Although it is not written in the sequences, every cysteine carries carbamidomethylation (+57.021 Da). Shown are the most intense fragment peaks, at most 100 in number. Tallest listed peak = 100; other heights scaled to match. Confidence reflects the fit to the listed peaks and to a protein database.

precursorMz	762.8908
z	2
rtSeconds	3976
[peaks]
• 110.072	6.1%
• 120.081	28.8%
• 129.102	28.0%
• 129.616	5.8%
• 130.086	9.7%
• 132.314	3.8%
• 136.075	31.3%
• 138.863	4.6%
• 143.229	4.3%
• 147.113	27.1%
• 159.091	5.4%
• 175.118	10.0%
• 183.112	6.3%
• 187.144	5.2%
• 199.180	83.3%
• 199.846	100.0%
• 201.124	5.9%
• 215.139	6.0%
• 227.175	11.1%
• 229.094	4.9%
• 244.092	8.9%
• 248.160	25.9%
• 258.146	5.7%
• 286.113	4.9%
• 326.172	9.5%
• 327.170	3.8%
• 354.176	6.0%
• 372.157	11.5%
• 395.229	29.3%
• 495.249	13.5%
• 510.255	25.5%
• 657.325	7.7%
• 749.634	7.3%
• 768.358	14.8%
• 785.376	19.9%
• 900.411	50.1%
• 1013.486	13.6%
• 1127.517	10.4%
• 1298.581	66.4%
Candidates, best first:
* LLGNNLDQFDFTK: confident, 99%
Chemical formula: C69H105N17O22; Calculated monoisotopic mass: 1523.7620 Da; Mass error: +3.3 ppm; Share of listed intensity explained: 67%; Bonds covered: 10 of 12; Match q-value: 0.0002; Source protein: Dipeptidase (LOC552636, A0A7M7GQB8); Location: 86-98; Protein's organism: Apis mellifera; Measured neutral mass: 1523.767 Da; Order not shown by the fragments: G3-N4
Fragment annotation: 120.08 = F immonium, 129.10 = y1-H2O, 130.09 = y1-NH3, 147.11 = y1, 199.18 = a2, 227.18 = b2, 229.09 = int(NN), 244.09 = int(DQ), 248.16 = y2, 286.11 = int(GNN), 395.23 = y3, 495.25 = b5-NH3, 510.26 = y4, 657.33 = y5, 768.36 = y6-NH3, 785.38 = y6, 900.41 = y7, 1013.49 = y8, 1127.52 = y9, 1298.58 = y11

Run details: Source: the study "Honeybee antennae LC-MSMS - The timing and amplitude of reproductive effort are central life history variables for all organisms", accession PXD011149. Sample from Apis mellifera. enzyme=trypsin. The measurements were made on Q Exactive.